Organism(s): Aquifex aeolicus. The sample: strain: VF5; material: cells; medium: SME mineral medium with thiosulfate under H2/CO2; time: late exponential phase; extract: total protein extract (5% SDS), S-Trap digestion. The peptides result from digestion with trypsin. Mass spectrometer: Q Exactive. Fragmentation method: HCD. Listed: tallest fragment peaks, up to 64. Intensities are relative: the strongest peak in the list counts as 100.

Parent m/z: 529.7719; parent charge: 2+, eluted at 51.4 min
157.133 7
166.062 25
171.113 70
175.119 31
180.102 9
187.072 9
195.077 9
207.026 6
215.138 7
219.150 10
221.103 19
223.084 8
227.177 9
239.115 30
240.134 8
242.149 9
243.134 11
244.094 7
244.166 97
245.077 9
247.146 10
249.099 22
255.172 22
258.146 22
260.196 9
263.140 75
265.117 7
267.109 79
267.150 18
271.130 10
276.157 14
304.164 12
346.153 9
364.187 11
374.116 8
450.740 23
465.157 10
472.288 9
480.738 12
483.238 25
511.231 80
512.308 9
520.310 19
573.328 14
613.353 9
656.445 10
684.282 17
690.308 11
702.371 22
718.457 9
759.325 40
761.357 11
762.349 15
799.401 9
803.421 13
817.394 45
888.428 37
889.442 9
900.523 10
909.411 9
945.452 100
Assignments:
  171.113 b2
  242.149 b3
  244.094 int(GAD)
  244.166 y2
  374.116 int(DEE)
  573.328 y5
  684.282 b7-H2O
  702.371 y6
  817.394 y7
  888.428 y8
  945.452 y9
Peptide call: LGADEESIPK, 0.99
Elemental formula: C45H75N11O18 | Precursor error: +0.1 ppm | Explained intensity: 33% | Neutral mass: 1057.529 Da | Order not shown by the fragments: E6-I8, P9-K10